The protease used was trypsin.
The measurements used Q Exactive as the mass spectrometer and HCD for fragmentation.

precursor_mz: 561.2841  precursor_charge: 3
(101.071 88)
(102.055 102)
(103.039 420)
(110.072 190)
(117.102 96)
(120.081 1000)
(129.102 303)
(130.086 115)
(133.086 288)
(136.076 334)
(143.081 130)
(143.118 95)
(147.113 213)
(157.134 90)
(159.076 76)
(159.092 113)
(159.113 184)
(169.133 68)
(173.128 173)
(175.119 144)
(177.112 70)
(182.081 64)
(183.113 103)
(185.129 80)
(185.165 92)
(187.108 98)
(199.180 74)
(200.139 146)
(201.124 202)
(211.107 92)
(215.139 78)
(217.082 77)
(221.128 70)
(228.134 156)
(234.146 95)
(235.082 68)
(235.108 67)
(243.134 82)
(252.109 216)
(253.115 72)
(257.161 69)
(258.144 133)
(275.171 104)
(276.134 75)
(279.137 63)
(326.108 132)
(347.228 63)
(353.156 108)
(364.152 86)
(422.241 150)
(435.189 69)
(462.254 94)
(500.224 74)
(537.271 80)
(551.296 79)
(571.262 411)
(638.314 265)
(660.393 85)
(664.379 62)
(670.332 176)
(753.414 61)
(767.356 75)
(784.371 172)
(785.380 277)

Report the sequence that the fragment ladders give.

The 3+ precursor ion, m/z 561.2841, has neutral mass 1680.830 Da.

y ions: C-terminus first, starting mass water plus a proton (19.018):
y1 147.113: +128.095 = K
y2 275.171: +128.058 = Q
y3 422.241: +147.070 = F
y4 537.271: +115.030 = D
y5 638.314: +101.043 = T
y6 785.380: +147.066 = F
Taking the last y ion from MH+ leaves 896.46 = an open gap

Start at 1.007 (a proton) and follow the b series from the N-terminus:
b2 252.109: +251.102 = a gap consistent with H + N
b3 353.156: +101.047 = T
b4 500.224: +147.068 = F
b5 571.262: +71.038 = A
b6 670.332: +99.070 = V
b7 784.371: +114.039 = N

b 784.371 plus y 785.380 differs from the neutral mass plus two protons by 113.09 = L/I

Combined: <251.102>TFAVNLFTDFQK. These steps give only the mass of each gap. L = Leu or Ile.

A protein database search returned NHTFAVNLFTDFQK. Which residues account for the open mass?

251.102 Da is NH, whose residues add up to 251.102.
Peptide mass: 1680.826 Da (calculated).

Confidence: very high
Fragment matches:
101.071	Imm-Q
110.072	Imm-H
120.081	Imm-F
129.102	y_1-H2O
130.086	y_1-NH3
147.113	y_1
200.139	NL-CO internal
217.082	TD internal
228.134	NL internal
235.082	b_2-NH3
252.109	b_2
257.161	y_2-H2O
258.144	y_2-NH3
275.171	y_2
276.134	FQ internal
353.156	b_3
364.152	FTD internal
422.241	y_3
500.224	b_4
537.271	y_4
571.262	b_5
638.314	y_5
670.332	b_6
784.371	b_7
785.380	y_6